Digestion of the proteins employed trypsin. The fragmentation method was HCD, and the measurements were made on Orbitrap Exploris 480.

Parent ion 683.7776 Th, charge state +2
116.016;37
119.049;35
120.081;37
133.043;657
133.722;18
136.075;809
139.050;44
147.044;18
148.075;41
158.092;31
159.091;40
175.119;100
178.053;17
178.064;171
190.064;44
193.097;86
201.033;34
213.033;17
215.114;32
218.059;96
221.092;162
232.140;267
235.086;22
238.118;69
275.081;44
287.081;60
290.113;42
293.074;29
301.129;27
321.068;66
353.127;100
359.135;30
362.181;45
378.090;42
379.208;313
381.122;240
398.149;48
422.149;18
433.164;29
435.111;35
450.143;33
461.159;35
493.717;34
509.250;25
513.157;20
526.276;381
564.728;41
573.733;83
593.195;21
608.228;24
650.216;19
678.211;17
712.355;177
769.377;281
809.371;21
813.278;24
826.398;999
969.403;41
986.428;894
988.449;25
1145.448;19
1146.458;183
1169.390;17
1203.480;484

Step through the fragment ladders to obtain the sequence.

The neutral mass of the precursor (m/z 683.7776, 2+) is 1365.541 Da.

Start at 19.018 (water plus a proton) and follow the y series from the C-terminus:
y1 175.119: +156.101 = R
y2 232.140: +57.021 = G
y3 379.208: +147.068 = F
y4 526.276: +147.068 = F
y5 712.355: +186.079 = W
y6 769.377: +57.022 = G
y7 826.398: +57.021 = G
y8 986.428: +160.030 = C(+57.02)
y9 1146.458: +160.030 = C(+57.02)
y10 1203.480: +57.022 = G
From the last y ion up to MH+: 163.07 = Y

From the N-terminus, the b series, with one proton (1.007) as its origin:
b2 221.092: +220.085 = a gap that fits G + Y (order open)
b3 381.122: +160.030 = C(+57.02)

Peptide: YGC(+57.02)C(+57.02)GGWFFGR | calculated mass: 1365.538 Da.

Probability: 99%
Labelled peaks:
mz,ion
120.081,immonium F
133.043,immonium C(cam)
136.075,immonium Y
158.092,y1-NH3
159.091,immonium W
175.119,y1
190.064,int. GC(+57.02)-CO
193.097,a2
215.114,y2-NH3
218.059,int. GC(+57.02)
221.092,b2
232.140,y2
275.081,int. C(+57.02)GG
293.074,int. C(+57.02)C(+57.02)-CO
301.129,int. GGW
321.068,int. C(+57.02)C(+57.02)
353.127,a3
362.181,y3-NH3
378.090,int. GC(+57.02)C(+57.02)
379.208,y3
381.122,b3
435.111,int. GC(+57.02)C(+57.02)G
461.159,int. C(+57.02)GGW
493.717,y8 2+
509.250,y4-NH3
526.276,y4
573.733,y9 2+
712.355,y5
769.377,y6
809.371,y7-NH3
826.398,y7
969.403,y8-NH3
986.428,y8
1146.458,y9
1203.480,y10